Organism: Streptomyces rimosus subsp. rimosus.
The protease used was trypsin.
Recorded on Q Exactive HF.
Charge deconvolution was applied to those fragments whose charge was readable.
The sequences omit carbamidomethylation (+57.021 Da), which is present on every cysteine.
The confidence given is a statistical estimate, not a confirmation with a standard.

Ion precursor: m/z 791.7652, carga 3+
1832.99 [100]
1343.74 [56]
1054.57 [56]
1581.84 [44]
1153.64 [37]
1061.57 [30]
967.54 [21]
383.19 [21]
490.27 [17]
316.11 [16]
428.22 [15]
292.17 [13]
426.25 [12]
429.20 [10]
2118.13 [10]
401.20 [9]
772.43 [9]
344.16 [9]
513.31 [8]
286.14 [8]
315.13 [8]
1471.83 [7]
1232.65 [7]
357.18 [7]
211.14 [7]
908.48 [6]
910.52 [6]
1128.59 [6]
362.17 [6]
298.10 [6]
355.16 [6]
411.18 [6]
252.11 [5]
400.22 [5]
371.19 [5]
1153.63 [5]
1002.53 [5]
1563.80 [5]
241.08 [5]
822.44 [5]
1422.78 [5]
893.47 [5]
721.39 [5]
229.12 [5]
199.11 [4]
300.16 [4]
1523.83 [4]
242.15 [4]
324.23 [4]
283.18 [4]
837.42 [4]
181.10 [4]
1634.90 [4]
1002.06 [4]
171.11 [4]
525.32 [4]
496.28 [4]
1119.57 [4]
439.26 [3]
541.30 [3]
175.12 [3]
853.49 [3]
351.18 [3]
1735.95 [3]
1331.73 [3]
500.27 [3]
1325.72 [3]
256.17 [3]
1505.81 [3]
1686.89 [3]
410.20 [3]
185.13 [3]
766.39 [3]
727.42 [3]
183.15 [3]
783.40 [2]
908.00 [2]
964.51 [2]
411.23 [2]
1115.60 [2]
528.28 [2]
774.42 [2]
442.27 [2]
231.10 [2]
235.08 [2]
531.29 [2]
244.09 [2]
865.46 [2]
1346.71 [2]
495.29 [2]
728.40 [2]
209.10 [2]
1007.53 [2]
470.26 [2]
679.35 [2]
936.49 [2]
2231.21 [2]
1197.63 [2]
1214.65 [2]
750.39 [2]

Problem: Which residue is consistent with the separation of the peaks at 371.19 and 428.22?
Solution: The step is 57.03; glycine (G) has residue mass 57.02 and matches it.

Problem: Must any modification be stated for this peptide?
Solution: No reportable modification.

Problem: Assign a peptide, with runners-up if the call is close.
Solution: AALDGIPTYKPGKPAATGGPVTYK
Estimated confidence: almost certain
Other possibilities: nothing close

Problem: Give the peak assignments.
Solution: 256.17: b3 | 283.18: KPG internal | 286.14: LDG internal | 292.17: y2-H2O | 300.16: ALD internal | 344.16: PTY-H2O internal | 357.18: ALDG internal | 362.17: PTY internal | 371.19: b4 | 383.19: DGIP internal | 400.22: a5 | 410.20: b5-H2O | 411.23: y3 | 428.22: b5 | 490.27: PTYK internal | 513.31: a6 | 531.29: y11 2+ | 541.30: b6 | 721.39: y7 | 727.42: y15-H2O 2+ | 822.44: y8 | 893.47: y9 | 908.00: y18-H2O 2+ | 908.48: y18-NH3 2+ | 964.51: y10 | 1002.06: y20 2+ | 1061.57: y11 | 1325.72: y14-H2O | 1343.74: y14 | 1471.83: y15 | 1634.90: y16 | 1735.95: y17 | 1832.99: y18 | 2118.13: y21 | 2231.21: y22

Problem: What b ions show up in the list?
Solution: b3, b4, b5 and b6.

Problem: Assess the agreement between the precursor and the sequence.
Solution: Theoretical m/z = 791.7653, thus error = -0.1 ppm.

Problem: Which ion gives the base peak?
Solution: You are looking at y18 at m/z 1832.99, which corresponds to the last 18 residues (PTYKPGKPAATGGPVTYK), charge 1+.